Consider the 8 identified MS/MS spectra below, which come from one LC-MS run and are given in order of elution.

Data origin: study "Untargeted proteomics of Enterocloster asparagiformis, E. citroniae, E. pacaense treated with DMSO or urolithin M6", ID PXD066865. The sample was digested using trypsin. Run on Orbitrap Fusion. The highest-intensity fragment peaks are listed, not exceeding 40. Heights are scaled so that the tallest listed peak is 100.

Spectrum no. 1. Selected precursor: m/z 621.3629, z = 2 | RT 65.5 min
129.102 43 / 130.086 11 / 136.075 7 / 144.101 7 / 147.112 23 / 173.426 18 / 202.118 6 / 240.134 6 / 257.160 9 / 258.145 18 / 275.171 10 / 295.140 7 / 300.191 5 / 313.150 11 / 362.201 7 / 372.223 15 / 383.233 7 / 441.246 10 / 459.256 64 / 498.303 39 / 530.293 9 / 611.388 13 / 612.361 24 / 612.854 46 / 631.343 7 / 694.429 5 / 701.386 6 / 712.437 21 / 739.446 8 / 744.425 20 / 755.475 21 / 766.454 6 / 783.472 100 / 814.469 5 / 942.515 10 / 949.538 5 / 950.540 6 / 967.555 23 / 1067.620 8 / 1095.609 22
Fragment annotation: 129.102 y1-H2O, 130.086 y1-NH3, 147.112 y1, 257.160 y2-H2O, 258.145 y2-NH3, 275.171 y2, 295.140 PSQ-H2O internal, 313.150 PSQ internal, 362.201 y3, 383.233 b7-H2O²⁺, 441.246 y4-H2O, 459.256 y4, 498.303 b4, 530.293 y5, 611.388 b5, 612.361 precursor-H2O²⁺, 612.854 precursor-NH3²⁺, 631.343 y6, 694.429 b6-H2O, 712.437 b6, 744.425 y7, 755.475 a7, 783.472 b7, 949.538 b9-H2O, 950.540 b9-H2O 13C, 967.555 b9, 1067.620 a10, 1095.609 b10
Match: RLIDITAPSQK
Match probability: 99%
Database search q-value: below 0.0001
Species: Enterocloster citroniae
Precursor neutral mass: 1240.711 Da
Order not shown by the fragments: R1-D4

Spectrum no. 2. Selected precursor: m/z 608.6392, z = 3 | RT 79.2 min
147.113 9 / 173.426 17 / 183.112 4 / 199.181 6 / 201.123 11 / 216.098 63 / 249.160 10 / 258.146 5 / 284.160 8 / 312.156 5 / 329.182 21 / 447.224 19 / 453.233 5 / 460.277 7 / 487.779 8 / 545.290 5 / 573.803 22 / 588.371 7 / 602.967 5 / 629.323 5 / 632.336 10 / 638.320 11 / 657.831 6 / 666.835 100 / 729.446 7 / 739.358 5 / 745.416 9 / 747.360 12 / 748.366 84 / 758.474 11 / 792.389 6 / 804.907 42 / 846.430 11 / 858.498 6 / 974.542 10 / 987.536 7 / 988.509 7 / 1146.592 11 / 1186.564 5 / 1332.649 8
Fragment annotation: 147.113 y1, 216.098 b2, 258.146 y2-H2O, 312.156 b3-NH3, 329.182 b3, 460.277 y4, 588.371 y5, 602.967 precursor-NH3³⁺, 657.831 y13-H2O²⁺, 666.835 y13²⁺, 739.358 y14-H2O²⁺, 748.366 y14²⁺, 758.474 y7, 804.907 y15²⁺
Match: TNLYAEGDSDGIKALEK
Match probability: 90%
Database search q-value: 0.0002
Precursor neutral mass: 1822.896 Da
Order not shown by the fragments: T1-N2, A5-D10, G11-I12, A14-E16

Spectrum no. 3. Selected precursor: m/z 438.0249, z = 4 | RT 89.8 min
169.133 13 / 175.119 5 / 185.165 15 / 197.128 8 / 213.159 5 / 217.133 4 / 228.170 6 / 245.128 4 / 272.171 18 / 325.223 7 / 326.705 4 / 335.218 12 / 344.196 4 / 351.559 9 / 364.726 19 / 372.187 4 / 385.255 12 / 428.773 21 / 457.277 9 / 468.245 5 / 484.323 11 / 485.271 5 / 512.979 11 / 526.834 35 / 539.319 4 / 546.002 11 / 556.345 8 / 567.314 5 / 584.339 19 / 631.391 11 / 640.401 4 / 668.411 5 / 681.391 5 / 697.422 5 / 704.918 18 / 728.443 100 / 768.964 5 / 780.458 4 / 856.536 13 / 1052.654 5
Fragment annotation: 169.133 PV-CO internal, 175.119 y1, 185.165 a2, 197.128 PV internal, 213.159 b2, 217.133 PF-CO internal, 228.170 VK internal, 245.128 PF internal, 272.171 y2, 325.223 PVK internal, 344.196 PFV internal, 351.559 y9³⁺, 364.726 y6²⁺, 372.187 KEN internal, 385.255 y3, 428.773 y7²⁺, 457.277 PFVL internal, 484.323 y4, 485.271 KENL internal, 512.979 y13³⁺, 526.834 y9²⁺, 546.002 y14³⁺, 556.345 a5, 567.314 b5-NH3, 584.339 b5, 631.391 y5, 640.401 y11²⁺, 668.411 PVKPFV internal, 697.422 b6, 704.918 y12²⁺, 728.443 y6, 768.964 y13²⁺, 856.536 y7, 1052.654 y9
Match: IVKENLPVKPFVLPR
Match probability: 99%
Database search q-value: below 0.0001
Precursor neutral mass: 1748.070 Da
Order not shown by the fragments: P7-V8

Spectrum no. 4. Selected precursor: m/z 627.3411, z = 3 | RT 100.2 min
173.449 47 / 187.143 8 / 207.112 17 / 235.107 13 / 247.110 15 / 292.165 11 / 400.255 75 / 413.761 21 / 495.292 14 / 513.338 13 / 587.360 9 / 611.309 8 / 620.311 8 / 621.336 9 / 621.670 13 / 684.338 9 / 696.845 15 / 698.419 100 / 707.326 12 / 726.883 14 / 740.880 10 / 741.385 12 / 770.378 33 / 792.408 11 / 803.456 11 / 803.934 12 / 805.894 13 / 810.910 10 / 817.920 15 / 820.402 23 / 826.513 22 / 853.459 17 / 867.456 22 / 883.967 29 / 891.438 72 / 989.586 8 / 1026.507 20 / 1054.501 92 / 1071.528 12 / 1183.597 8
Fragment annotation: 207.112 AY-CO internal, 235.107 AY internal, 247.110 a2, 292.165 YK internal, 400.255 y4, 413.761 y8²⁺, 495.292 y9²⁺, 513.338 y5, 611.309 b10-H2O²⁺, 620.311 b10²⁺, 621.336 precursor-H2O³⁺, 621.670 precursor-NH3³⁺, 684.338 b11²⁺, 698.419 y7, 740.880 b12²⁺, 741.385 b12²⁺ 13C, 792.408 a6, 803.456 y14²⁺, 817.920 b14²⁺, 820.402 b6, 826.513 y8, 867.456 b15²⁺, 883.967 y15²⁺, 891.438 b7, 989.586 y9, 1026.507 a8, 1054.501 b8
Match: IC[+58.0055]FRELAYKGQIPGVK
Match probability: 90%
Species: Enterocloster citroniae
Precursor neutral mass: 1879.001 Da

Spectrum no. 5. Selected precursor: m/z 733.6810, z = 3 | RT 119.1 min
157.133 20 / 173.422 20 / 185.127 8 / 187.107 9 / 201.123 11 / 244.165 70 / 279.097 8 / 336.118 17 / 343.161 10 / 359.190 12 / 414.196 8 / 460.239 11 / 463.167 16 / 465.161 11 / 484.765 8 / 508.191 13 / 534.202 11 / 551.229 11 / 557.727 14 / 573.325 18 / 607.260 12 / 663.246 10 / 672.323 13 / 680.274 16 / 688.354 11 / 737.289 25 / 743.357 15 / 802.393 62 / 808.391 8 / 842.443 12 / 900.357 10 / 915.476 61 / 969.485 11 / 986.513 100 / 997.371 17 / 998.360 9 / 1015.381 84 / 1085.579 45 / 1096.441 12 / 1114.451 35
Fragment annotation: 157.133 AI-CO internal, 185.127 AI internal, 244.165 y2, 279.097 YD internal, 336.118 GYD internal, 343.161 IND internal, 359.190 y3, 414.196 AIND internal, 460.239 y4, 463.167 b4-NH3, 465.161 EGYD internal, 534.202 b5-NH3, 551.229 b5, 573.325 y5, 663.246 b6-NH3, 680.274 b6, 688.354 y6, 737.289 b7, 802.393 y7, 900.357 b8, 915.476 y8, 969.485 y9-NH3, 986.513 y9, 997.371 b9-H2O, 998.360 b9-NH3, 1015.381 b9, 1085.579 y10, 1096.441 b10-H2O, 1114.451 b10
Match: QM(ox)FGAEGYDVVAINDLTDPK
Match probability: 99%
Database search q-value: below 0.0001
Precursor neutral mass: 2198.021 Da
Order not shown by the fragments: Q1-A5, P19-K20

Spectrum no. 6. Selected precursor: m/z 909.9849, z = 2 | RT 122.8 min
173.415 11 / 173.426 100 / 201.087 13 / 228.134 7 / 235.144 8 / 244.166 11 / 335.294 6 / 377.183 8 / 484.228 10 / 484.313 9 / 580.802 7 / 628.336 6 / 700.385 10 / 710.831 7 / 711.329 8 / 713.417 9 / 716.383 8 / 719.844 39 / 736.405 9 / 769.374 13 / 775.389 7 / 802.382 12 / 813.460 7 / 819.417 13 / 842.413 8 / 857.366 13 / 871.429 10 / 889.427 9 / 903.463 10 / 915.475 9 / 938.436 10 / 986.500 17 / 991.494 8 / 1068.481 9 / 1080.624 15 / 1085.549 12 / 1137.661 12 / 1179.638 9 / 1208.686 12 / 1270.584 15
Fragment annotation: 235.144 a2, 377.183 b3, 700.385 y6, 813.460 y7, 889.427 b9-H2O, 1080.624 y10, 1137.661 y11, 1208.686 y12
Match: VYNFSAGPAVLPEDVLK
Match probability: 90%
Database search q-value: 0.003
Precursor neutral mass: 1817.955 Da
Order not shown by the fragments: V1-N3, F4-S5, P8-V10, P12-K17

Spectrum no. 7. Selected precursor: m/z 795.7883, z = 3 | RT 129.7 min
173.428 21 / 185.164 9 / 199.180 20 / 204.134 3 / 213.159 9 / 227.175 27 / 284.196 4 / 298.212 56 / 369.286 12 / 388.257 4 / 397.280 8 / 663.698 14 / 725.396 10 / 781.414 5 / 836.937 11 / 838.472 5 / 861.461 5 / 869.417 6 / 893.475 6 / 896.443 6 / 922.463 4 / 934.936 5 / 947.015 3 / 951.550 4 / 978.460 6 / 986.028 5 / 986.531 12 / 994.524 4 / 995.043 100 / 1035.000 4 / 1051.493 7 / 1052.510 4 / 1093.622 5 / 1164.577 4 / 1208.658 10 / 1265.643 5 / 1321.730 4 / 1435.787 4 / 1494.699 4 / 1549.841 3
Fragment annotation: 199.180 a2, 204.134 y2, 227.175 b2, 284.196 IAV internal, 298.212 b3, 369.286 a4, 388.257 y4, 397.280 b4, 725.396 y7, 838.472 y8, 861.461 y17²⁺, 951.550 y9, 986.028 y20-H2O²⁺, 986.531 y20-NH3²⁺, 995.043 y20²⁺, 1093.622 y11, 1208.658 y12, 1321.730 y13, 1435.787 y14, 1549.841 y15
Match: IIAVPGLTANNIDAALIHEAAIGK
Match probability: 99%
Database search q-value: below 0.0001
Species: [Clostridium] asparagiforme
Precursor neutral mass: 2384.343 Da
Order not shown by the fragments: P5-L7, T8-A9, H18-A20, A21-I22, G23-K24

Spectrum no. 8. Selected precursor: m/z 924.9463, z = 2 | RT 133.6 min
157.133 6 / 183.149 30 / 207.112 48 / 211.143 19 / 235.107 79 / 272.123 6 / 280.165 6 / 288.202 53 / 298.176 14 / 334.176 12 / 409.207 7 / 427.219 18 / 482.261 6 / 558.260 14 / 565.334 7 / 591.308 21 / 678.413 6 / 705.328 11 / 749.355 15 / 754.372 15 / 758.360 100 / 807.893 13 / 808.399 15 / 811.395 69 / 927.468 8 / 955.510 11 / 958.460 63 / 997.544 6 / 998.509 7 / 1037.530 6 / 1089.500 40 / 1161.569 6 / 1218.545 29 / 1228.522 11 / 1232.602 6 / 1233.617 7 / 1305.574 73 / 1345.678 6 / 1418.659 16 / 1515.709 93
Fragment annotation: 183.149 PL-CO internal, 207.112 a2, 211.143 PL internal, 235.107 b2, 280.165 PLS-H2O internal, 288.202 y2, 298.176 PLS internal, 334.176 b3, 427.219 PLSE internal, 558.260 PLSEM internal, 591.308 y5, 705.328 PLSEMF internal, 749.355 y13-H2O²⁺, 754.372 y6, 758.360 y13²⁺, 807.893 y14²⁺, 808.399 y14²⁺ 13C, 811.395 y7, 958.460 y8, 1089.500 y9, 1218.545 y10, 1305.574 y11, 1418.659 y12, 1515.709 y13
Match: AYVPLSEMFGYSTDLR
Match probability: 99%
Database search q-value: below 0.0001
Precursor neutral mass: 1847.878 Da
Order not shown by the fragments: A1-Y2, S12-D14, L15-R16